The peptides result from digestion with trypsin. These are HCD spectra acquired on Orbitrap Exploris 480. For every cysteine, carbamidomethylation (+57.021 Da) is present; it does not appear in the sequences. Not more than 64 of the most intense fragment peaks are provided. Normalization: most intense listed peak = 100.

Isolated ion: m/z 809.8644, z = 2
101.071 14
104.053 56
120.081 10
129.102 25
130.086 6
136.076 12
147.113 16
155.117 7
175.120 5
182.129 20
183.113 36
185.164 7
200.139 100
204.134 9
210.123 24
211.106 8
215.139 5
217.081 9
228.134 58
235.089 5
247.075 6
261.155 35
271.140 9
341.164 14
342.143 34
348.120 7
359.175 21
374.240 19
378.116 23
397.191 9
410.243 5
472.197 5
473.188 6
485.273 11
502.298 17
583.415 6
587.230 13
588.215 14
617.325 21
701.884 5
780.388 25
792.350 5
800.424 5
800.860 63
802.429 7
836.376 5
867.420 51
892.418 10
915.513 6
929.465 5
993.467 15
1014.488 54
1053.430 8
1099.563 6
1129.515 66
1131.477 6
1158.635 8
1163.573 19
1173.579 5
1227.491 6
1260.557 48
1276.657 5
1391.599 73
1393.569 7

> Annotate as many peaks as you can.
147.113 -> y1 +K, 204.134 -> y2 +G, 261.155 -> y3 +G, 374.240 -> y4 +L, 502.298 -> y5 +Q, 617.325 -> y6 +D, 780.388 -> y7 +Y, 867.420 -> y8 +S, 1014.488 -> y9 +F, 1129.515 -> y10 +D, 1260.557 -> y11 +M, 1391.599 -> y12 +M, 228.134 -> b2 +QV, 359.175 -> b3 +M, 129.102 -> y1-H2O, 130.086 -> y1-NH3, 485.273 -> y5-NH3, 210.123 -> b2-H2O, 211.106 -> b2-NH3, 341.164 -> b3-H2O, 473.188 -> b4-NH3, 587.230 -> b5-H2O, 588.215 -> b5-NH3, 1227.491 -> b10-H2O, 101.071 -> a1, 200.139 -> a2, 800.860 -> parent-H2O(2+), 247.075 -> MD internal, 378.116 -> MMD internal, 104.053 -> M immonium, 120.081 -> F immonium, 136.076 -> Y immonium

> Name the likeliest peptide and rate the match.
QVMMDFSYDQLGGK, 0.99

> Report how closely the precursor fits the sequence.
Compared with the calculated m/z (809.8656), the error amounts to -1.5 ppm.